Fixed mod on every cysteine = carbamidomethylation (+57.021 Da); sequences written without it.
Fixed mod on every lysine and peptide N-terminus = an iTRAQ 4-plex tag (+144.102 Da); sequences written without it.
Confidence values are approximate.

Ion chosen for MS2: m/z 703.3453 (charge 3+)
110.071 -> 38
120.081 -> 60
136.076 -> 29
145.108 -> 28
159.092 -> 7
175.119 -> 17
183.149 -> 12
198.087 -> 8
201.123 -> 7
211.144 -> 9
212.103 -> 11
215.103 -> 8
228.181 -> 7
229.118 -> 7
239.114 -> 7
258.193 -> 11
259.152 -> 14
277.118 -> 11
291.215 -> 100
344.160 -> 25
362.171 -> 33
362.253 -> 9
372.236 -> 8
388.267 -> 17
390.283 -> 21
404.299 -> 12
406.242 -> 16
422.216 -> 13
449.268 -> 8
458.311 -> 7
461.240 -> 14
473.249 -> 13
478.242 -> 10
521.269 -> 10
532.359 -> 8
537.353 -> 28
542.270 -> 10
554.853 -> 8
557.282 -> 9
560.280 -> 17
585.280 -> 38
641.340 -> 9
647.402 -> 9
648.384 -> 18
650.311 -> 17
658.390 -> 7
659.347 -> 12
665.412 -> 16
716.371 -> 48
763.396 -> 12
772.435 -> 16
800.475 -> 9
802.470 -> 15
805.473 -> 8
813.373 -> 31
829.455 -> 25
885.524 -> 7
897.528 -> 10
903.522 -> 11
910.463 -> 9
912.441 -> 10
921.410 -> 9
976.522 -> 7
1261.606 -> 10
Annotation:
291.215,y1+
406.242,y2+
521.269,y3+
650.311,y4+
763.396,y5+
910.463,y6+
259.152,b1+
422.216,b2+
585.280,b3+
813.373,b5+
912.441,b6+
557.282,a3+
461.240,int. AFIE
120.081,F immonium
136.076,Y immonium
145.108,tag ion
Possible sequences:
1. NYYPMVQSAFIEDDK - confident
Mods: only the fixed ones
Monoisotopic mass: 2107.0176 Da
Mass error: -1.7 ppm
Intensity explained: 39%
Bond coverage: 11 of 14
Protein: Epididymis-specific alpha-mannosidase (Man2b2, O54782)
Residues: 764-778

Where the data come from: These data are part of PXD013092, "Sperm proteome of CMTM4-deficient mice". The sample was taken from Mus musculus. Sample conditions: material: sperm; itraq mix: Cmtm4 knockout and wild type. Proteins were subjected to digestion with trypsin. The instrument used was Q Exactive.